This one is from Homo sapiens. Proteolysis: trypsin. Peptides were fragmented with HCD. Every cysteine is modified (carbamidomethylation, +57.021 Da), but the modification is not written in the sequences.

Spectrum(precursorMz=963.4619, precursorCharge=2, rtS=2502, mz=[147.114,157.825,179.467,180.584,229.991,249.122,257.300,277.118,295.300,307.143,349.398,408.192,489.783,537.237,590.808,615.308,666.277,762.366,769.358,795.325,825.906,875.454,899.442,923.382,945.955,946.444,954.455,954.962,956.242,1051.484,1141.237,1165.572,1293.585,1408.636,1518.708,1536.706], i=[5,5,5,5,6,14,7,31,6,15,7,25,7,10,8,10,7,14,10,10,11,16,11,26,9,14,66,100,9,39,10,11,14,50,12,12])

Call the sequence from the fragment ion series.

The precursor at m/z 963.4619, charge 2+, has a neutral mass of 1924.909 Da.

The y ladder begins at 19.018 (water plus a proton) and is read from the C-terminus:
y1 147.114: +128.096 = K
y2 307.143: +160.029 = C(+57.02)
y3 408.192: +101.049 = T
y4 537.237: +129.045 = E
y5 666.277: +129.040 = E
y6 795.325: +129.048 = E
y7 923.382: +128.057 = Q
y8 1051.484: +128.102 = K
y 1408.636: +357.152 = an unresolved gap
The gap from the last y ion to the whole peptide (MH+) is 517.28, which corresponds to an unresolved gap

b series, N-terminal end first, starting from the mass of a proton (1.007):
b2 277.118: +276.111 = maybe E + F; order not shown
b 762.366: +485.248 = an unresolved gap
b 875.454: +113.088 = L/I

The complement of y 1408.636 lies 241.17 from b 277.118: maybe K + L/I; order not shown
The complement of y 1408.636 lies 244.08 from b 762.366: maybe D + E, or M(+15.99) + P; order not shown

These singly charged ions give only part of the sequence: <276.111><241.17><244.08>LKQEEETCK. Each L may be isoleucine.

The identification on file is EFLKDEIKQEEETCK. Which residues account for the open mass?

The gap of 276.111 is EF, calculated 276.111.
The gap of 241.17 is LK, calculated 241.179.
The gap of 244.08 is DE, calculated 244.070.
Total: 1924.909 Da calculated, 1924.909 Da from the precursor.

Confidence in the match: near certain
Ions assigned: 147.114 = y1+ | 307.143 = y2+ | 408.192 = y3+ | 537.237 = y4+ | 666.277 = y5+ | 795.325 = y6+ | 923.382 = y7+ | 1051.484 = y8+ | 1293.585 = y10+ | 1408.636 = y11+ | 1536.706 = y12+ | 277.118 = b2+ | 762.366 = b6+ | 875.454 = b7+ | 1518.708 = b12+ | 615.308 = b5-H2O+ | 249.122 = a2+ | 954.455 = p-H2O++ | 954.962 = p-NH3++